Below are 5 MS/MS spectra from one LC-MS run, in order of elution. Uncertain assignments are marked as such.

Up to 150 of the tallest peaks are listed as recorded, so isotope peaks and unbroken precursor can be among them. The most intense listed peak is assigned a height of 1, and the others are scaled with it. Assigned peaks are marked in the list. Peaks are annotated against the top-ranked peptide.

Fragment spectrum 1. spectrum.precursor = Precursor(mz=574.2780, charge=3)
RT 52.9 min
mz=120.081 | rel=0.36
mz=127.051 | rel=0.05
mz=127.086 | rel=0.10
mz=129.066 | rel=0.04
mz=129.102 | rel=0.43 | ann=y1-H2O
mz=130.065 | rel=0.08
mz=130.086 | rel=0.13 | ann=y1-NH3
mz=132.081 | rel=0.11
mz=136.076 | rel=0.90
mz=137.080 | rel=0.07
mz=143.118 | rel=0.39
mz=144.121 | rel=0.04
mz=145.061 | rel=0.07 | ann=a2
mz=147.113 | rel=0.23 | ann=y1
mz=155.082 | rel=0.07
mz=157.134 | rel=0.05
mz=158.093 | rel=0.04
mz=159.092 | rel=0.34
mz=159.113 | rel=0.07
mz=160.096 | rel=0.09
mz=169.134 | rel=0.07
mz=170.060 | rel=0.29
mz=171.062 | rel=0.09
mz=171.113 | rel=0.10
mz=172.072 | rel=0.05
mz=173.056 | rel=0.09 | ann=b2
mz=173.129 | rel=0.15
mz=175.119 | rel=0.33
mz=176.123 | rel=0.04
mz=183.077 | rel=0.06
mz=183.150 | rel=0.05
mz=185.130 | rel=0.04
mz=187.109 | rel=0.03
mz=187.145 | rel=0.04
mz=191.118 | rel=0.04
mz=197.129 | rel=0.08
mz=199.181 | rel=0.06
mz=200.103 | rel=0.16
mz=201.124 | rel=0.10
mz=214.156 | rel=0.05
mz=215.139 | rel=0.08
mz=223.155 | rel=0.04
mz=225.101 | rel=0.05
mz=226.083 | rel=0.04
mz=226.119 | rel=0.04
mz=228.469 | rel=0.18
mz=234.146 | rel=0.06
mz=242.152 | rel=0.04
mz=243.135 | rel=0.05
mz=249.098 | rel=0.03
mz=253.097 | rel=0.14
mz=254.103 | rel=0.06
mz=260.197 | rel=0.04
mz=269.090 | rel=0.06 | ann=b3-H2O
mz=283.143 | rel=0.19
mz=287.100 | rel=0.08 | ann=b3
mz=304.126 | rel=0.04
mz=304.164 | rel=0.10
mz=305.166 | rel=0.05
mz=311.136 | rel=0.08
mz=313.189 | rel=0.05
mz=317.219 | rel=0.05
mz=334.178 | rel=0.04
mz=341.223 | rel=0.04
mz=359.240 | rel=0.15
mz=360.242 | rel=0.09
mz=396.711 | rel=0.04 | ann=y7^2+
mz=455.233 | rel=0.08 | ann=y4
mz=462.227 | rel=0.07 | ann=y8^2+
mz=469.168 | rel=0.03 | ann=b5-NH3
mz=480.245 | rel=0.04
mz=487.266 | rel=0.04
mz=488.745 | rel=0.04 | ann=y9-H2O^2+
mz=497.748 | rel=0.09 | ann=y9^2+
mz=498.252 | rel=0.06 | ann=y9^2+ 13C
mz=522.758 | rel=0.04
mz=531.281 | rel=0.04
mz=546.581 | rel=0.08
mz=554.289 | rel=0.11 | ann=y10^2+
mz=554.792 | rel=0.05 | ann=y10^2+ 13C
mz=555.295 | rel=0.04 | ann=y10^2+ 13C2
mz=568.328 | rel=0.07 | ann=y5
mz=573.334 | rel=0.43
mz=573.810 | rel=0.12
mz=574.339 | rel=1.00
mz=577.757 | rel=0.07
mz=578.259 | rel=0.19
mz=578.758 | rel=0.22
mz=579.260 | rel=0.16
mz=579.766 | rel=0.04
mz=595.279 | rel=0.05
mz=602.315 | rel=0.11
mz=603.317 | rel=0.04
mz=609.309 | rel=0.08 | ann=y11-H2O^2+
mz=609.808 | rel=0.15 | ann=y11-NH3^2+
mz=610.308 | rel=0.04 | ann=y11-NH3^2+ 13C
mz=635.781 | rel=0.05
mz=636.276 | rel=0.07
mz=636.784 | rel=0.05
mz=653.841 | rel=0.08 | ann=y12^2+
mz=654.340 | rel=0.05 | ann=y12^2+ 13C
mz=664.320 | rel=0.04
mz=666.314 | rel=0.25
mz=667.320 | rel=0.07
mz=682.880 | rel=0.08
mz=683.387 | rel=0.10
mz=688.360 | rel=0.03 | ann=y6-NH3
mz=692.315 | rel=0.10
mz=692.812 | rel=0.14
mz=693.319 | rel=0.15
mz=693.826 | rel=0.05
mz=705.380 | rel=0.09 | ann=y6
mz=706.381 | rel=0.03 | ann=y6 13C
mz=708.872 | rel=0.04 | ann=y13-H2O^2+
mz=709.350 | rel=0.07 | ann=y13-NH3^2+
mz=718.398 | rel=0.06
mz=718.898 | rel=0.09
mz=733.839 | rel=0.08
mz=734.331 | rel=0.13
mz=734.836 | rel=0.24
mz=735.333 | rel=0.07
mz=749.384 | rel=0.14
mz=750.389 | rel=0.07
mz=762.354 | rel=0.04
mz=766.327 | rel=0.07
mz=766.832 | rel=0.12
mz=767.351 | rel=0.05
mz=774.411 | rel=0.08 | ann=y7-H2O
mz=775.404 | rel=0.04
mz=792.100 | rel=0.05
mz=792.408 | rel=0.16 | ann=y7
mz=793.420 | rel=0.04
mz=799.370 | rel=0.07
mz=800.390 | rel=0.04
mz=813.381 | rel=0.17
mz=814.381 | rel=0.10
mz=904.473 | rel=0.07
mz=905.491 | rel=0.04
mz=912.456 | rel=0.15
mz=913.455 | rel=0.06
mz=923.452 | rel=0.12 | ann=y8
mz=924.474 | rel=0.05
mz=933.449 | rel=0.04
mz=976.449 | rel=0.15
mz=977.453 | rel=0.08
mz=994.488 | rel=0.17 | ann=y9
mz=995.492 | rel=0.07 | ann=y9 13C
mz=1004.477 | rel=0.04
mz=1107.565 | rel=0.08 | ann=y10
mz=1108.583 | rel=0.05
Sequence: DGNQAQLAMSHLNGHK
Assignment confidence: near certain
Other contenders: n/a
Elemental formula: C70H113N25O24S | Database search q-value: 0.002 | Precursor neutral mass: 1719.812 Da

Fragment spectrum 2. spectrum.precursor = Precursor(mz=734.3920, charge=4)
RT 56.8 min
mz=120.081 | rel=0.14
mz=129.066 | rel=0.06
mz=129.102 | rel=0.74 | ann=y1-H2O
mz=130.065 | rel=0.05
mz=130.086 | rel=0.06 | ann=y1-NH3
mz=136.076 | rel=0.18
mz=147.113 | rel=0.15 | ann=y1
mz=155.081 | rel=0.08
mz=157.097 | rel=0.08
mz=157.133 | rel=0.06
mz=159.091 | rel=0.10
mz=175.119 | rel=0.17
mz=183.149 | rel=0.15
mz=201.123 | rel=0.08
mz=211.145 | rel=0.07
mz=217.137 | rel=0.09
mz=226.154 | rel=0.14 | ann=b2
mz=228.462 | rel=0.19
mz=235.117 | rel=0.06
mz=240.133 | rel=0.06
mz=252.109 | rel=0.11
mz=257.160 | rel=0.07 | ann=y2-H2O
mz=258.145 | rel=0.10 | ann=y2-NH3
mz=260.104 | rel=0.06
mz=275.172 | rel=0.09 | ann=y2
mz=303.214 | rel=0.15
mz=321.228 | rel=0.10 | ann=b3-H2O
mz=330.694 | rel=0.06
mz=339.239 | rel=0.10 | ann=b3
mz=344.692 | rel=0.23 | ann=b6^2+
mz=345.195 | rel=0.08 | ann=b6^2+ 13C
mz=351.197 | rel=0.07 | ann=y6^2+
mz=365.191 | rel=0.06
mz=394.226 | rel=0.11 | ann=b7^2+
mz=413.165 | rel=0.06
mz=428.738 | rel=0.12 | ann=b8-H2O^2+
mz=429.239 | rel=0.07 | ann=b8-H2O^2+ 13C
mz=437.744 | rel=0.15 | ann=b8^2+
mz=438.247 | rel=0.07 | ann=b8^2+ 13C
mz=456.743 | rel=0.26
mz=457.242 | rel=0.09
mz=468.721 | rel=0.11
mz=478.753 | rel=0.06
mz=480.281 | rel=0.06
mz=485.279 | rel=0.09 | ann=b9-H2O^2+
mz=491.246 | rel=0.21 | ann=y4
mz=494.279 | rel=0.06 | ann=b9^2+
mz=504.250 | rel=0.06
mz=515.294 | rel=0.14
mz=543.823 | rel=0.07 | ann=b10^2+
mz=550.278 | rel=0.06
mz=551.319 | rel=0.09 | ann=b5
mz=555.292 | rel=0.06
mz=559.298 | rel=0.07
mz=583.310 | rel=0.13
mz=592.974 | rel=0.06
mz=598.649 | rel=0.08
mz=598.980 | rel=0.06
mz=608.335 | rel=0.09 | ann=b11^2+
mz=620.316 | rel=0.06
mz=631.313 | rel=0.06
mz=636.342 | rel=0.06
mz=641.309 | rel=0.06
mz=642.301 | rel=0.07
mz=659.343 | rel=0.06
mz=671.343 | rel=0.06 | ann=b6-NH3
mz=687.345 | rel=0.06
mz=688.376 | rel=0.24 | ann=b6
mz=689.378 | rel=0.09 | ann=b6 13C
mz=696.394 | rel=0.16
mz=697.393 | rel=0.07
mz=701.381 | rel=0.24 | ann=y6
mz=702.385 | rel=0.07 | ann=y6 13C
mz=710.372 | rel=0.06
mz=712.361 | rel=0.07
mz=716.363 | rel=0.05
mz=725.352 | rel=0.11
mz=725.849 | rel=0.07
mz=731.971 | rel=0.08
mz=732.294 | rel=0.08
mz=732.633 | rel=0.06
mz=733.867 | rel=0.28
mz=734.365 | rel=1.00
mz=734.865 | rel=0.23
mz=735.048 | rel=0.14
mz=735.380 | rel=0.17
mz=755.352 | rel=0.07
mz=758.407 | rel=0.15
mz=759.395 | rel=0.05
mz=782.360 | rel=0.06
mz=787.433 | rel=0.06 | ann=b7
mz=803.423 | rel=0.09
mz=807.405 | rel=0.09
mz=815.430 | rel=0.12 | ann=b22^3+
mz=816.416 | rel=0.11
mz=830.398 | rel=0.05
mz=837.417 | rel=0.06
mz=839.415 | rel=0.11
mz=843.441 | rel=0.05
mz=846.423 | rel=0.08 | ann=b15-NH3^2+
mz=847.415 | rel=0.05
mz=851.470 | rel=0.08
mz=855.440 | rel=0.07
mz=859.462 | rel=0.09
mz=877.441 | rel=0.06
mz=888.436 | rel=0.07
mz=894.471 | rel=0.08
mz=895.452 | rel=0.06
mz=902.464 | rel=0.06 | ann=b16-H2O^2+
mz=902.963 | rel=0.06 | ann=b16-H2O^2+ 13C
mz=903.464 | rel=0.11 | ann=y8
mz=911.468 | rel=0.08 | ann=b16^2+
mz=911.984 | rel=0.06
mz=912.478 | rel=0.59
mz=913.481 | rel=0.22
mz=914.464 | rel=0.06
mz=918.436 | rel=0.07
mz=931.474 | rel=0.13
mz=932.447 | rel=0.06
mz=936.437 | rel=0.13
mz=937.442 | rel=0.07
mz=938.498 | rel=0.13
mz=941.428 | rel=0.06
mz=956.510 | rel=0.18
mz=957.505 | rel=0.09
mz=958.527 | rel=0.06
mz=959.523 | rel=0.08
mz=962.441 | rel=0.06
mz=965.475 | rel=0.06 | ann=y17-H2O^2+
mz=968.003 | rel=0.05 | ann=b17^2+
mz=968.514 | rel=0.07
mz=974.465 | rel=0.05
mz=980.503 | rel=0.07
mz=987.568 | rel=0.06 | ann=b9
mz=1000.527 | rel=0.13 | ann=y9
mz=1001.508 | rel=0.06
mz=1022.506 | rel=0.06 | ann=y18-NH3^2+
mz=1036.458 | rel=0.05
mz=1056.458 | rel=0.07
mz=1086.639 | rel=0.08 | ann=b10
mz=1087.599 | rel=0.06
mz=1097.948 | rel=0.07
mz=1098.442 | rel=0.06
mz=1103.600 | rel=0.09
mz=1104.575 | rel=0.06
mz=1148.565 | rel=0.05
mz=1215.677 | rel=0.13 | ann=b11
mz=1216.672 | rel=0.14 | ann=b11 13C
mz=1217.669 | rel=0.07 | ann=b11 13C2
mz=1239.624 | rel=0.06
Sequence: KPLPDHVSIVEPKDEILPTTPISEQK with an aluminium ion in place of three protons (+23.958 Da); the site is not settled
Assignment confidence: very likely
Other contenders: n/a
Precursor neutral mass: 2933.539 Da

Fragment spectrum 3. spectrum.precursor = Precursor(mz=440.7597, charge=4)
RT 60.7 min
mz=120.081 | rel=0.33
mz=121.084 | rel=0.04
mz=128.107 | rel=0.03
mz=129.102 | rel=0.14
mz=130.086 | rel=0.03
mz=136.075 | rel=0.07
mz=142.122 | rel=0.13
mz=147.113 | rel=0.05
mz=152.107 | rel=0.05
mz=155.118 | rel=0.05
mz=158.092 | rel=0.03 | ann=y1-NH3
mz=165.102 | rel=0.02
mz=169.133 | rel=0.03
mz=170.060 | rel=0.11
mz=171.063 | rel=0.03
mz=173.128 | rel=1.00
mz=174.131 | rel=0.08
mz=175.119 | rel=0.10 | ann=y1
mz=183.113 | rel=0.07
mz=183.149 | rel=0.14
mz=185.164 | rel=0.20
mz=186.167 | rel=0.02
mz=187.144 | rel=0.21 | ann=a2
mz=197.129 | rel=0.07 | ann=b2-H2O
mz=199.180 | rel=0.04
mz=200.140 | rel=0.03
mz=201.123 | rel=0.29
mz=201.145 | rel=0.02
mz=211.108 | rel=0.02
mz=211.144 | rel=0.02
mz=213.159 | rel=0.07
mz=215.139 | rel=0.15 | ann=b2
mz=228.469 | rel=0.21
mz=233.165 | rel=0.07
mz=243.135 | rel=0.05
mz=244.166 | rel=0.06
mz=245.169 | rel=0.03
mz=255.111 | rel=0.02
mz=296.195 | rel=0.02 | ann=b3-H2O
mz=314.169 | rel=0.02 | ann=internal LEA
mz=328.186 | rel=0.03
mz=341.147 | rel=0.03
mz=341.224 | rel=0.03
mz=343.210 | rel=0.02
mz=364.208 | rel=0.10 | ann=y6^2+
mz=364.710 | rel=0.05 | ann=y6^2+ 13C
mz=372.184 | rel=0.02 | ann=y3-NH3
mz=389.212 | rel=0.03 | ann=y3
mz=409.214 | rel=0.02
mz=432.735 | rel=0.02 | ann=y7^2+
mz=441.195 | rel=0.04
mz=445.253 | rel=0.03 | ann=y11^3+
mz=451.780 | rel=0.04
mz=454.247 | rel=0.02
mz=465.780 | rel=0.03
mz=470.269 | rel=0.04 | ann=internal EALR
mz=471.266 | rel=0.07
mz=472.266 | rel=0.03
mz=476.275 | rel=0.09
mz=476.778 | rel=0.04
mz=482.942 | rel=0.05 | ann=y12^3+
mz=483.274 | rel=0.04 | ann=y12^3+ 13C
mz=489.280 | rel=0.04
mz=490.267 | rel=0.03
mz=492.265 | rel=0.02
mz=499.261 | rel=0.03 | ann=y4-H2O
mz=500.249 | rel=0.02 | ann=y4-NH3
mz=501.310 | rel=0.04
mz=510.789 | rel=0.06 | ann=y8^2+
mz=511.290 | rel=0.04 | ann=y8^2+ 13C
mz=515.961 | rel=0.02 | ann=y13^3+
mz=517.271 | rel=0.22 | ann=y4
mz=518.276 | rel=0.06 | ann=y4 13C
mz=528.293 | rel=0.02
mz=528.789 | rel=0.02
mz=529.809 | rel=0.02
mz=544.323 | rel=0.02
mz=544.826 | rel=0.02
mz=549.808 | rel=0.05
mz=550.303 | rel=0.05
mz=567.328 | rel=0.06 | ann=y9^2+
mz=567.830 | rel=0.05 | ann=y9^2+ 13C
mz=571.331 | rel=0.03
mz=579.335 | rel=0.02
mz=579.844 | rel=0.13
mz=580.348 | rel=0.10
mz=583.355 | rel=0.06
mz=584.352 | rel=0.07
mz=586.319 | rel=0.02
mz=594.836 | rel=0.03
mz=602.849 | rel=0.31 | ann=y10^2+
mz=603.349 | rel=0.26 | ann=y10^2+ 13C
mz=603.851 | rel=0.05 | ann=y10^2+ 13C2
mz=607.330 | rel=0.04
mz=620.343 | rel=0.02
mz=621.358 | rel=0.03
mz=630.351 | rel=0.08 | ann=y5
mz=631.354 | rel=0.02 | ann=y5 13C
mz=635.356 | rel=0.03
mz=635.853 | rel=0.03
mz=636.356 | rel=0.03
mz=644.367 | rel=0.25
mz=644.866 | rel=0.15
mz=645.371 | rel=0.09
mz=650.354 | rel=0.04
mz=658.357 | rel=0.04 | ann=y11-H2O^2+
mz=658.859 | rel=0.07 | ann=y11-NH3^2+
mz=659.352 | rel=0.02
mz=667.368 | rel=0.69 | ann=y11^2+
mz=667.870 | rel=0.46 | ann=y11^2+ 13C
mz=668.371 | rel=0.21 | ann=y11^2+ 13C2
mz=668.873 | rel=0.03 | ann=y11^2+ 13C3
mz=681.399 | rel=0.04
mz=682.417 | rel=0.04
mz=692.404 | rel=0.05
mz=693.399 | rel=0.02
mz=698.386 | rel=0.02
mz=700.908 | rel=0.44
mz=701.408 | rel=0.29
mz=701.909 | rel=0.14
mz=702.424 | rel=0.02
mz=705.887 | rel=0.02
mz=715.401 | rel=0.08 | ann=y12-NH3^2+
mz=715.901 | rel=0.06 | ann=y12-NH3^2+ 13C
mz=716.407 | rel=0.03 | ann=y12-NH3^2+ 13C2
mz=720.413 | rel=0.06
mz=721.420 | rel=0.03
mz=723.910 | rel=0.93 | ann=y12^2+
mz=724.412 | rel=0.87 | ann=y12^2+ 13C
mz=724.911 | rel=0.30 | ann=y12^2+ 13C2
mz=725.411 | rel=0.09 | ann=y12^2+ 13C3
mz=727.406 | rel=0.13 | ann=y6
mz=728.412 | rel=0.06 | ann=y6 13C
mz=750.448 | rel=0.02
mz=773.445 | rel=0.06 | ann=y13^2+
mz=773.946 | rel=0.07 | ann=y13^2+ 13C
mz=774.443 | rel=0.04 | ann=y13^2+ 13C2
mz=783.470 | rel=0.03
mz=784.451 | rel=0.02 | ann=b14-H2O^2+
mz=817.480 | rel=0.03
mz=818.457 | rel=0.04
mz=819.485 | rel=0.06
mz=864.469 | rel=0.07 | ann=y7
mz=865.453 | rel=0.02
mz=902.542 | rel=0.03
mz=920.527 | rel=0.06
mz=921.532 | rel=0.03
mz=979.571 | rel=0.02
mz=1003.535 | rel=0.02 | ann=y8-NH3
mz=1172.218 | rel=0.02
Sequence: ITVLEALRHPIQVS(+27.99)R
Assignment confidence: very likely
Other contenders: n/a
Elemental formula: C78H134N24O22 | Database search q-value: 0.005 | Precursor neutral mass: 1759.010 Da

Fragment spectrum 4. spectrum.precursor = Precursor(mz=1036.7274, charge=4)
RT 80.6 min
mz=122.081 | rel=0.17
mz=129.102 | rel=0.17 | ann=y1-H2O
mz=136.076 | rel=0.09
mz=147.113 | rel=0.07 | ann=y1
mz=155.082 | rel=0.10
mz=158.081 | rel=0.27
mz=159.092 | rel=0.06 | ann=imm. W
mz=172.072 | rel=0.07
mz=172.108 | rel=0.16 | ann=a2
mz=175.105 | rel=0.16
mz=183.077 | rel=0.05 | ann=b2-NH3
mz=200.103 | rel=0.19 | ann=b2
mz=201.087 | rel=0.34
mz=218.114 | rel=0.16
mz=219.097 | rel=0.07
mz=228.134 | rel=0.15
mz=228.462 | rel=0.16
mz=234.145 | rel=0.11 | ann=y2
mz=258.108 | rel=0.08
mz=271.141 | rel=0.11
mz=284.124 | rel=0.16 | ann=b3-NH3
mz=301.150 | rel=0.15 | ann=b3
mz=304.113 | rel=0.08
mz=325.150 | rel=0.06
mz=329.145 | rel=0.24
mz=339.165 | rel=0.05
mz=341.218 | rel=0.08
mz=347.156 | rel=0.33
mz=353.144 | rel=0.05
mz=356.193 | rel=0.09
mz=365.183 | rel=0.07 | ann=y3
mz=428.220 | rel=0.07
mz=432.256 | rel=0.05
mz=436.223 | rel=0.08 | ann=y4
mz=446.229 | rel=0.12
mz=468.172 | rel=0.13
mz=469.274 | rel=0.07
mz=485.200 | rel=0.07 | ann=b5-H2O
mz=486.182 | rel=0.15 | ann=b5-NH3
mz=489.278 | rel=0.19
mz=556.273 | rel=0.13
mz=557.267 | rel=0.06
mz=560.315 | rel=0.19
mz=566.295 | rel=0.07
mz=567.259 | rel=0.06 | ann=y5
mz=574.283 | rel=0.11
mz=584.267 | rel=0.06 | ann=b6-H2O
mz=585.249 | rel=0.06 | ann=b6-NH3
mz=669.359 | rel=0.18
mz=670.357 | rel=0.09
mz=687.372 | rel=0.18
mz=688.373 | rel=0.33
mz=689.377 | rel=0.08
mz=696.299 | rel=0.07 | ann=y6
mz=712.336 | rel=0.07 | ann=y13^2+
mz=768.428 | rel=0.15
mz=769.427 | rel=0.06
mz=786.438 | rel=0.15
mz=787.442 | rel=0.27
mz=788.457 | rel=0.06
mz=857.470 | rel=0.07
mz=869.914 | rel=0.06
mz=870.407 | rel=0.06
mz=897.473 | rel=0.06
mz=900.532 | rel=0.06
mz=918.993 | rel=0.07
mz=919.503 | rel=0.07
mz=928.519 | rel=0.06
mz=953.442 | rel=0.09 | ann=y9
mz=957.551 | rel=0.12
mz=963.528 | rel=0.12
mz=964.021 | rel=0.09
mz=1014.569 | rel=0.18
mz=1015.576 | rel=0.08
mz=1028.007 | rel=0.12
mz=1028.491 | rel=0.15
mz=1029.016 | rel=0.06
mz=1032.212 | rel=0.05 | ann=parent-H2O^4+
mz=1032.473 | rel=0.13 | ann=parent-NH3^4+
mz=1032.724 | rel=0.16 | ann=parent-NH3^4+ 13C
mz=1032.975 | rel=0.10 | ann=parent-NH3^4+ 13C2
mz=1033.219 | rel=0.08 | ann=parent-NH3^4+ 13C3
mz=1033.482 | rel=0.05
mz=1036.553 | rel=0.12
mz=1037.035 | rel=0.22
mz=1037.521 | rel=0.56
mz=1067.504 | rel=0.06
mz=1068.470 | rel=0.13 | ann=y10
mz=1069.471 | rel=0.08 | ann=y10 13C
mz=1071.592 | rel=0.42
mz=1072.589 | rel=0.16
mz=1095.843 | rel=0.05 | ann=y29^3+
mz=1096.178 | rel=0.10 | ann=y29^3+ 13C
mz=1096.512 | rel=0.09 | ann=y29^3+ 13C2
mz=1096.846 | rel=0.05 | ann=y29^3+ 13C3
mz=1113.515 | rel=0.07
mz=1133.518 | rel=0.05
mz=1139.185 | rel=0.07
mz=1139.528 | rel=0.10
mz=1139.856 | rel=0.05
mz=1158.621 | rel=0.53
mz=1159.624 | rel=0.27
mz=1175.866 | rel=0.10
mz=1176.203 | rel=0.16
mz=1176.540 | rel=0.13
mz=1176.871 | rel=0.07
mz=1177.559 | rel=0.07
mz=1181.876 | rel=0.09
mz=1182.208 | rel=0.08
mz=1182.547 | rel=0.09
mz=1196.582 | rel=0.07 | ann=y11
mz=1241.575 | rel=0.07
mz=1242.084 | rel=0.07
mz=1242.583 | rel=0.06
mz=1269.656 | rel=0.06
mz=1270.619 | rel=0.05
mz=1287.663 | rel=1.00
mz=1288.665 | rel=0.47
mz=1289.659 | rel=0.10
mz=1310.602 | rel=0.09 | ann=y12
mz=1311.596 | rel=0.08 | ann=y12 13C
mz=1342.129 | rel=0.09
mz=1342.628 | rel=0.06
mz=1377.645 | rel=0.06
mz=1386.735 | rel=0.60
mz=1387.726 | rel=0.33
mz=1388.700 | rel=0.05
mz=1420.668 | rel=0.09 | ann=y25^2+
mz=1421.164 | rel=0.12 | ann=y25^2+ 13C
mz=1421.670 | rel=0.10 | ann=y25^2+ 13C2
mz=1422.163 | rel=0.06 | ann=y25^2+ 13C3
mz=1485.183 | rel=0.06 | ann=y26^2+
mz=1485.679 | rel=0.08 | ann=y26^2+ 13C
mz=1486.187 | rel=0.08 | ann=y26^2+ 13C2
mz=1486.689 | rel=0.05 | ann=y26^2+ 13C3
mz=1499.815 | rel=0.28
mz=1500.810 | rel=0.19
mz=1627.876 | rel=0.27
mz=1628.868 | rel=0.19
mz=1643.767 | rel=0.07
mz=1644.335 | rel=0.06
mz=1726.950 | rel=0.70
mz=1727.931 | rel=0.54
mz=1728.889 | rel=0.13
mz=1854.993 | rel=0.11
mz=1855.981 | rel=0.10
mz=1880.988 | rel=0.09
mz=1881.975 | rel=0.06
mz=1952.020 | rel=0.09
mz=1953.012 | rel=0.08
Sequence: QATSDVQESTQESAAVE(+14.02)KLEEDW(+15.99)EINKDSAVEMAMSK
Assignment confidence: toss-up
Other contenders: n/a
Precursor neutral mass: 4142.880 Da

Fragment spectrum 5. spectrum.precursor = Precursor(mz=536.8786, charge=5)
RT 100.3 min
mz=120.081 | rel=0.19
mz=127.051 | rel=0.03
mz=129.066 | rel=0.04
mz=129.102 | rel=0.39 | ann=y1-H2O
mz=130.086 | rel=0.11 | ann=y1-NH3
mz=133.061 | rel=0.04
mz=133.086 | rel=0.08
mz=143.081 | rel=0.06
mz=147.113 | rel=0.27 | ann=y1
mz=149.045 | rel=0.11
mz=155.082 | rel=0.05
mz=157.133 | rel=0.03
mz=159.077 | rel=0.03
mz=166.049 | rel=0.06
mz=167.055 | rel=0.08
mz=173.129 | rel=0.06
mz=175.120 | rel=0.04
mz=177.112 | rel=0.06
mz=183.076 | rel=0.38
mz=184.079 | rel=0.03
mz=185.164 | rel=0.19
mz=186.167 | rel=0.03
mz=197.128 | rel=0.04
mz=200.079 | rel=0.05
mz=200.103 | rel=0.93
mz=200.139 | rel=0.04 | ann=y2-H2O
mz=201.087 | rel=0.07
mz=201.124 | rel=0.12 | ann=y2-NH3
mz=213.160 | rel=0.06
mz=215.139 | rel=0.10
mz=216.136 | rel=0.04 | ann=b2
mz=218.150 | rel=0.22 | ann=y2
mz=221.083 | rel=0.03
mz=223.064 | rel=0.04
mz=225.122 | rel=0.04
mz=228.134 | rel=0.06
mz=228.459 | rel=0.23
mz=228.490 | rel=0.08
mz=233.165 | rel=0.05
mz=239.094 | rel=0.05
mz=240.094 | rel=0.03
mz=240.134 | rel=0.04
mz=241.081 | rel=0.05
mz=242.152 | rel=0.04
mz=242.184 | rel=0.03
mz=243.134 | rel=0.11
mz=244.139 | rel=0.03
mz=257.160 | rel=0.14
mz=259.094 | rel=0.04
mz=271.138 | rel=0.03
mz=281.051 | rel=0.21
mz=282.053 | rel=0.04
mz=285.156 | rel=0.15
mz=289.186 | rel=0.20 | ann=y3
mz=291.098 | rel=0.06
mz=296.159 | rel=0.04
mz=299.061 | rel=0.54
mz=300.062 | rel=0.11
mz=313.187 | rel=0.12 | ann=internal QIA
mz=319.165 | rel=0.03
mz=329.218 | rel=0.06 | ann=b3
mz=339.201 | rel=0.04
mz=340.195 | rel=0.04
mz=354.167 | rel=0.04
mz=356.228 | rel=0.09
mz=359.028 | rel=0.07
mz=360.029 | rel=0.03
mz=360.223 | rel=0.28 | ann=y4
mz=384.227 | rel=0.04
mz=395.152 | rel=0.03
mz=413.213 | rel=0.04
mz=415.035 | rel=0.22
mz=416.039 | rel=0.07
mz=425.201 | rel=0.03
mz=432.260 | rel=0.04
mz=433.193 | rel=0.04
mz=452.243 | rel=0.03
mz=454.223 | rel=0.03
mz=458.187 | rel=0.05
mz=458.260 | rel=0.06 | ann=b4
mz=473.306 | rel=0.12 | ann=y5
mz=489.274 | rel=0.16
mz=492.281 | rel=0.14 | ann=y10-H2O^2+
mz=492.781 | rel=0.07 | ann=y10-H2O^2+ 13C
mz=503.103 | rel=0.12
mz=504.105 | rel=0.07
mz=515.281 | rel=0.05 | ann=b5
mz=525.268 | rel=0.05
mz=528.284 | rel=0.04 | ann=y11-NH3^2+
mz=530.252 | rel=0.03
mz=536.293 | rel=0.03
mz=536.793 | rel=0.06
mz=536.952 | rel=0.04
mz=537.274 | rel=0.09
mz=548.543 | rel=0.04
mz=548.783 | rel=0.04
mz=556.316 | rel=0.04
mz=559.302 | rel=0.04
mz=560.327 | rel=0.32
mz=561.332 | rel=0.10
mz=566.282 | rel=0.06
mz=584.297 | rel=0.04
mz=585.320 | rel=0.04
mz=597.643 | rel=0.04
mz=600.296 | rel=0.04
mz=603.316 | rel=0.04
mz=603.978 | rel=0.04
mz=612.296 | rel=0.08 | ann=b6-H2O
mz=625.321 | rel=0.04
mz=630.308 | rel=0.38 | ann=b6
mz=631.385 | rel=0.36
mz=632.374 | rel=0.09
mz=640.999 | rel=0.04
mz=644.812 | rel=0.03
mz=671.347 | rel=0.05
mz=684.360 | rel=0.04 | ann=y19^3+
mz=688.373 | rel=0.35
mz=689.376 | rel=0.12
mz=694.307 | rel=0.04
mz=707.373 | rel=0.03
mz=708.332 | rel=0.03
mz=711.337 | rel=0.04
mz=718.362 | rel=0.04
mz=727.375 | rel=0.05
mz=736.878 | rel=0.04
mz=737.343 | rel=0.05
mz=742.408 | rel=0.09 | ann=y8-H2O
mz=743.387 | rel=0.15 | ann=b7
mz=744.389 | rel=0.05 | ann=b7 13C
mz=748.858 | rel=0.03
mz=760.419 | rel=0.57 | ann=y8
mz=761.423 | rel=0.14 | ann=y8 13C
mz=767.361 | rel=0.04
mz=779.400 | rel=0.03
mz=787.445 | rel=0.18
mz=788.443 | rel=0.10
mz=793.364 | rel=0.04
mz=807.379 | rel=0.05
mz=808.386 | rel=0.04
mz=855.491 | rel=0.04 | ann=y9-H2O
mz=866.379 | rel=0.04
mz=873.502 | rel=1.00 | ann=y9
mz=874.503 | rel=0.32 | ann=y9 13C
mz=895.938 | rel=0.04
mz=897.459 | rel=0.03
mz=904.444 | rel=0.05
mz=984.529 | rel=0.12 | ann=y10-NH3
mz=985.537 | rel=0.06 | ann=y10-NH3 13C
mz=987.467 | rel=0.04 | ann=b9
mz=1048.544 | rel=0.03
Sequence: KSLEGDLEDLKDQIAQLEASLAAAK and an aluminium ion in place of three protons (+23.958 Da), position not fixed by the fragments
Assignment confidence: very likely
Other contenders: n/a
Precursor neutral mass: 2679.357 Da

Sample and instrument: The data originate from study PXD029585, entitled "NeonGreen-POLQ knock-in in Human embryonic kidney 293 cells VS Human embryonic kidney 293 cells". organism=Homo sapiens. Nuclear extracts (5 mg) immunoprecipitated with mNeonGreen-Trap magnetic agarose beads, on-bead trypsin/LysC digestion, C18 StageTip desalting; label-free nanoLC-MS/MS on Orbitrap Exploris 480. The sample: strain: HEK-293T; material: nuclear extract; extract: mNeonGreen-Trap immunoprecipitation. Enzyme: trypsin. The instrument in this experiment was Orbitrap Exploris 480; ions were fragmented by HCD.